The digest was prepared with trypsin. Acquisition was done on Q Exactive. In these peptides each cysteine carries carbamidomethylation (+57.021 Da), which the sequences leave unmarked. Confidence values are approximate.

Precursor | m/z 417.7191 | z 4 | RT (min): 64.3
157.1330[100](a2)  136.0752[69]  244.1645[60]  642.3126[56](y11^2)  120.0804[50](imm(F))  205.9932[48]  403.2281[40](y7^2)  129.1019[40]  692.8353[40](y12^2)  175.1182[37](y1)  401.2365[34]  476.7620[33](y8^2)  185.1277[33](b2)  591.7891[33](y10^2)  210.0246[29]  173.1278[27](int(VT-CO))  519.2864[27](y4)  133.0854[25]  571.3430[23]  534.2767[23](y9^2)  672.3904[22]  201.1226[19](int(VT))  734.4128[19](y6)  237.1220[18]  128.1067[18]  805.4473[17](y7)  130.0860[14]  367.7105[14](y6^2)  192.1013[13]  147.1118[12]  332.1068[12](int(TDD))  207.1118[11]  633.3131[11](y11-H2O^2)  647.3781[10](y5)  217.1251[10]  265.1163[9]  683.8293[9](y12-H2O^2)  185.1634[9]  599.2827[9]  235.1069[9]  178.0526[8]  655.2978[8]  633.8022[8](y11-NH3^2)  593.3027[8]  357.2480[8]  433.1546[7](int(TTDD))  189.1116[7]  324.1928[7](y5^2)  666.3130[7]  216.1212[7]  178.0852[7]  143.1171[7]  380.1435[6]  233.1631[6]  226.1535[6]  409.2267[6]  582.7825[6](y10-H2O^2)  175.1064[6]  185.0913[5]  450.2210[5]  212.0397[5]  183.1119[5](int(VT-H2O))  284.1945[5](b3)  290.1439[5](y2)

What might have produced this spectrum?
AIVTTDDFASKTKDR (99%)

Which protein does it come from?
G patch domain-containing protein 1 (GPATCH1, Q9BRR8, Homo sapiens), residues 109 to 123; it is shared, with other genes numbering 1.

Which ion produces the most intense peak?
The m/z 157.1330 peak is a2, meaning the first 2 residues (AI), charge 1+, minus CO.